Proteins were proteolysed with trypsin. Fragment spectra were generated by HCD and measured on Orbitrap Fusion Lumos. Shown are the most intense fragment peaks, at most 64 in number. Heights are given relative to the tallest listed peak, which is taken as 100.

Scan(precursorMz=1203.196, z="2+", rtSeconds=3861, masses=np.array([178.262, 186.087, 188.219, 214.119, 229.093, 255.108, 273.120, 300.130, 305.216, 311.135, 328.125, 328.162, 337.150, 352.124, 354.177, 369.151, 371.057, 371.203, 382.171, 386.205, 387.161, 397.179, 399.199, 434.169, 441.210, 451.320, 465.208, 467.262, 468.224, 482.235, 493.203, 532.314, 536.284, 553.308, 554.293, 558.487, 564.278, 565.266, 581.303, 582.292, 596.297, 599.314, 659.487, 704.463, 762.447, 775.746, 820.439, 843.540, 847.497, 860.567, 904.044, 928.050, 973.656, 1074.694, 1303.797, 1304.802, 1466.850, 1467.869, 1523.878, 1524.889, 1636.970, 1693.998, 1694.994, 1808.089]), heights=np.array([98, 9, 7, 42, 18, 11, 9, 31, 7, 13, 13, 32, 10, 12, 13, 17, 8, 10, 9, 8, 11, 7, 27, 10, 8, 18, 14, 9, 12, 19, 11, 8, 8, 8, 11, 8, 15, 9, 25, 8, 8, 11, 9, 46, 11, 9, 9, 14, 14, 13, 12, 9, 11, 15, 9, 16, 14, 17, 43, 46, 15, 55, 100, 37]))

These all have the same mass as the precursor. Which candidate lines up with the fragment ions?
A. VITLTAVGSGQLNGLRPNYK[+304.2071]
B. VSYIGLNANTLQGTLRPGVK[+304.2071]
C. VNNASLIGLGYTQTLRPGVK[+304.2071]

It is C, VNNASLIGLGYTQTLRPGVK[+304.2071]. Matched fragment ions of the b and y series: 1 for A, 5 for B and 17 for C.

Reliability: near certain, 99%
Assigned peaks:
451.32  y1
704.46  y4
860.57  y5
973.66  y6
1074.69  y7
1303.80  y9
1466.85  y10
1523.88  y11
762.45  y11²⁺
1636.97  y12
1694.00  y13
847.50  y13²⁺
904.04  y14²⁺
214.12  b2
328.16  b3
399.20  b4
599.31  b6
843.54  y5-NH3
311.14  b3-NH3
382.17  b4-NH3
468.22  b5-H2O
581.30  b6-H2O
582.29  b6-NH3
371.20  a4
186.09  int. NA
229.09  int. NN
255.11  int. NAS-H2O
273.12  int. NAS
300.13  int. NNA
386.21  int. NASL
387.16  int. NNAS
305.22  intact tag
1524.89  y11 M+1
1694.99  y13 M+1